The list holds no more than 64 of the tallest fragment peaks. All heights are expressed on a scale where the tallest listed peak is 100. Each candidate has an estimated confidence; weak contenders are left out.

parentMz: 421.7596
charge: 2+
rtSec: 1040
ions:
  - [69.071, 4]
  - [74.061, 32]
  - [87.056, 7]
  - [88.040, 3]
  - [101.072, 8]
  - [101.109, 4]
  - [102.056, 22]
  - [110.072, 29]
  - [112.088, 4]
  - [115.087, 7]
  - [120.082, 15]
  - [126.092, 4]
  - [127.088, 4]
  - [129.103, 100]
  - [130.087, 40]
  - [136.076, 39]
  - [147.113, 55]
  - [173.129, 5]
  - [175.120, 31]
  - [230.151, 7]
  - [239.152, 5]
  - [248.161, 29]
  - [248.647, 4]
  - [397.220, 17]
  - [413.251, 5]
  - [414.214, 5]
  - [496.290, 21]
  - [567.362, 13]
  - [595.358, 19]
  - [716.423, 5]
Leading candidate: [+26.0157]-VRDVVTK, 0.80
Marked peaks: [(74.061, "immonium T"), (88.040, "immonium D"), (101.109, "immonium K"), (112.088, "immonium R-NH3"), (126.092, "b1"), (129.103, "y1-H2O"), (130.087, "y1-NH3"), (147.113, "y1"), (230.151, "y2-H2O"), (248.161, "y2"), (248.647, "b4++"), (397.220, "b3"), (413.251, "precursor-NH3++"), (496.290, "b4"), (567.362, "a5"), (595.358, "b5")]

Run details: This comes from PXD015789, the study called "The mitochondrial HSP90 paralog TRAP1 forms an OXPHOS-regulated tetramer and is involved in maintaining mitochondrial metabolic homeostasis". The biological material was derived from Homo sapiens. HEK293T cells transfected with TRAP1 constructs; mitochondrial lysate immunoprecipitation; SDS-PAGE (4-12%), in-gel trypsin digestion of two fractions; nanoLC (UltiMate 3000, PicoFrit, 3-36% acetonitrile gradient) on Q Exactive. Sample conditions: strain: HEK293T; material: mitochondrial lysate pull-down; treatment: bait: TRAP1 wild type. The proteins had been digested by trypsin. The instrument was Q Exactive, and the fragmentation method was HCD.